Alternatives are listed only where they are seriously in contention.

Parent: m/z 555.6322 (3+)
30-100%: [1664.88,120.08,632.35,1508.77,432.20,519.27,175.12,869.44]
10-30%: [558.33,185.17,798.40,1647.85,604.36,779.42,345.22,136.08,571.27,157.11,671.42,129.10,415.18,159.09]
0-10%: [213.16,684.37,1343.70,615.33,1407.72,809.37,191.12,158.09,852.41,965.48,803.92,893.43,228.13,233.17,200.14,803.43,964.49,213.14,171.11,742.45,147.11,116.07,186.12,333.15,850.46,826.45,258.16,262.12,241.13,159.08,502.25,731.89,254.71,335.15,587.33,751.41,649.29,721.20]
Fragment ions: 120.08 is F immonium, 157.11 is y1-H2O, 158.09 is y1-NH3, 175.12 is y1, 200.14 is internal NL-CO, 228.13 is internal NL, 241.13 is b2-NH3, 258.16 is b2, 262.12 is internal FN, 333.15 is internal FAN, 335.15 is y2, 415.18 is y3-NH3, 432.20 is y3, 502.25 is b4-NH3, 519.27 is b4, 571.27 is y4-NH3, 604.36 is a5, 615.33 is b5-NH3, 632.35 is b5, 684.37 is y5-NH3, 779.42 is b6, 798.40 is y6-NH3, 850.46 is b7, 869.44 is y7-NH3, 964.49 is b8, 1407.72 is y11, 1508.77 is y12, 1664.88 is prec
Leading candidate: RTFNLFANLRPC[+57.0215]R (confident)
Mods: carbamidomethylation on C12 | Observed mass: 1663.875 Da

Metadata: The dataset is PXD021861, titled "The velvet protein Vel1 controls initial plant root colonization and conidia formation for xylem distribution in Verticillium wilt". Derived from Verticillium dahliae JR2. Recorded for this sample: strain: JR2; material: mycelium; medium: potato dextrose medium; time: 72 h growth; extract: GFP-Trap affinity pull-down. The protein sample was treated with trypsin for digestion. Instrument for these spectra: Q Exactive HF. Multiply charged fragments may be listed at their singly charged m/z, since the data were charge-deconvoluted.